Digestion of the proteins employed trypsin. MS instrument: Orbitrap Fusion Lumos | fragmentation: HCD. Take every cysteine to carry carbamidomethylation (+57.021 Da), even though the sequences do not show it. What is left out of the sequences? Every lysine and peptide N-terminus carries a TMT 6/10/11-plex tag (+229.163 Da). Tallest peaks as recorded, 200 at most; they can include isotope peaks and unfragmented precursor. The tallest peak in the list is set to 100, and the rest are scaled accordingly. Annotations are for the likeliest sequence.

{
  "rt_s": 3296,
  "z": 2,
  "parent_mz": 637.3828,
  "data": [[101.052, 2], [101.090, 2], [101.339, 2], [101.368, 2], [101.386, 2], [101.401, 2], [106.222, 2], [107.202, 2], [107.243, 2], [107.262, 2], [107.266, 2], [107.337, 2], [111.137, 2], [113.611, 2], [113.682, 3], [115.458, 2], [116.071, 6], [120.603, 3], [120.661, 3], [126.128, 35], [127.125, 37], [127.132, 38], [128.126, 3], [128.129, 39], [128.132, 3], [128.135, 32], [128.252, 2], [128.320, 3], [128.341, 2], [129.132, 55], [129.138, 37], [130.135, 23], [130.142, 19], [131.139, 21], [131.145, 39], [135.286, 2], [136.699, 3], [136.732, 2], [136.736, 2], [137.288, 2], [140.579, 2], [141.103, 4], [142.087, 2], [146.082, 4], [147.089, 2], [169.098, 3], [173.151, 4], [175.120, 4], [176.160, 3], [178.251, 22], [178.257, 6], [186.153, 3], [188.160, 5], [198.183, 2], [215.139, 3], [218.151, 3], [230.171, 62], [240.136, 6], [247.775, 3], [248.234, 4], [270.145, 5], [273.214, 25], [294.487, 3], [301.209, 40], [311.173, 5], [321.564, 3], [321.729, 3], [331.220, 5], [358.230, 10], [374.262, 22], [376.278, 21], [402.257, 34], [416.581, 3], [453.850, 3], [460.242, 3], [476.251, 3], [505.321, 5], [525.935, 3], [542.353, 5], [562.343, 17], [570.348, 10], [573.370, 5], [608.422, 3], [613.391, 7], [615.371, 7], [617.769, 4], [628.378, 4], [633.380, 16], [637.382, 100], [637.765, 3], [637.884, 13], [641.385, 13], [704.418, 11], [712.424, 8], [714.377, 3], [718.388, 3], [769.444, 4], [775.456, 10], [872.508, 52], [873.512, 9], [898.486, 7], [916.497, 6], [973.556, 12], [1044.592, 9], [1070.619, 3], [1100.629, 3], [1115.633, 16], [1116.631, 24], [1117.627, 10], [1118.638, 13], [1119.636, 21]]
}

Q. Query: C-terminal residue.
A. K, lysine.

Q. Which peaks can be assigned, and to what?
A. 126.128 = reporter ion | 127.125 = reporter ion | 127.132 = reporter ion | 128.126 = reporter ion | 128.129 = reporter ion | 128.132 = reporter ion | 128.135 = reporter ion | 129.132 = reporter ion | 129.138 = reporter ion | 130.135 = reporter ion | 130.142 = reporter ion | 131.139 = reporter ion | 131.145 = reporter ion | 141.103 = int. PA-CO | 169.098 = int. PA | 230.171 = tag ion | 240.136 = int. PAA | 270.145 = int. TPA | 273.214 = a_1 | 301.209 = b_1 | 311.173 = int. PAAA | 374.262 = a_2 | 376.278 = y_1 | 402.257 = b_2 | 505.321 = y_2 | 542.353 = a_4 | 562.343 = y_3 | 570.348 = b_4 | 613.391 = a_5 | 615.371 = y_4-H2O | 628.378 = parent-H2O++ | 633.380 = y_4 | 637.382 = parent++ | 637.884 = parent++ iso1 | 641.385 = b_5 | 704.418 = y_5 | 712.424 = b_6 | 769.444 = b_7 | 775.456 = y_6 | 872.508 = y_7 | 873.512 = y_7 iso1 | 898.486 = b_8 | 973.556 = y_8

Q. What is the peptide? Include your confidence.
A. ATPAAAGEK
Est. probability: 99%
Runners-up: none in contention

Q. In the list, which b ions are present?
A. b1, b2, b4, b5, b6, b7 and b8.

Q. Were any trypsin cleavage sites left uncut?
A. No.

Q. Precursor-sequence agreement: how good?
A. The calculated m/z is 637.3794, so the error is +5.3 ppm.

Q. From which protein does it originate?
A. N-acetylmuramoyl-L-alanine amidase (Dhaf_2674, B8FW88), residues 492 to 500.